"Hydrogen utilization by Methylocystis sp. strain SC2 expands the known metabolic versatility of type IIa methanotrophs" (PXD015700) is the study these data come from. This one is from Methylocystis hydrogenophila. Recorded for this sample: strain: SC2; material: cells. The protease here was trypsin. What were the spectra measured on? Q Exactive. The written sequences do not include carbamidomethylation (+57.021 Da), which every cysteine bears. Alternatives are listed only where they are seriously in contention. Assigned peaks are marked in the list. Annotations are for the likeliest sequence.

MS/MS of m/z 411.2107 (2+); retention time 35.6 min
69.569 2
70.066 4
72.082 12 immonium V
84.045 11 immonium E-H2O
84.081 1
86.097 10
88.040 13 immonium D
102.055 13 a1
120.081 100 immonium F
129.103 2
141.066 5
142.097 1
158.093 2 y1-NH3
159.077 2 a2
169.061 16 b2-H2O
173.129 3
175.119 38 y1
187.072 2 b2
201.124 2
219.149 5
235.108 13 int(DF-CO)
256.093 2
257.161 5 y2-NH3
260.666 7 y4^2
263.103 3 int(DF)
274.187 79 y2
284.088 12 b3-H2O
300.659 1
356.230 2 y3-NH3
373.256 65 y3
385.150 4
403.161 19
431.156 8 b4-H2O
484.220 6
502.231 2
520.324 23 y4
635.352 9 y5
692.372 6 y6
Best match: EGDFVVR, 99%
Molecular formula: C36H56N10O12
Calculated mass: 820.4079 Da
Precursor mass error: -1.3 ppm
Cleavages seen: 6 of 6
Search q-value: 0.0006
Source protein: DUF4437 domain-containing protein (F7D13_12910, A0ABX6EKD2)
Location: 60-66
Observed mass: 820.407 Da
Residues the ladder does not order: none